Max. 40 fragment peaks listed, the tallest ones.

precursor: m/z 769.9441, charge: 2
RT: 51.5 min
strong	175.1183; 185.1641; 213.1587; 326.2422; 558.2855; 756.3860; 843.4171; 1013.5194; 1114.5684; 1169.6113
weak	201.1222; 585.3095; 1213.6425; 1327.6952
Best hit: LVLVTGISPTPAGEGK
Confidence in the match: 0.90
Other contenders: none
PTMs: none
Elemental formula: C69H119N17O22
Calculated monoisotopic mass: 1537.8716 Da
Precursor error: +1.4 ppm
Share of listed intensity explained: 84%
Bond coverage: 7 of 15
Measured neutral mass: 1537.874 Da
Residues the ladder does not order: L1-V2, G6-I7, P9-T10, P11-K16
Annotation: a2 185.1641, internal-VT 201.1222, b2 213.1587, b3 326.2422, y6 558.2855, y8 756.3860, y9 843.4171, y11 1013.5194, y12 1114.5684, y13 1213.6425

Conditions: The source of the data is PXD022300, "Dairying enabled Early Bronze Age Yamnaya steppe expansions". Sample conditions: organism: Homo sapiens; material: dental calculus (ancient). The enzyme used for digestion was trypsin. Instrument of acquisition: Q Exactive HF.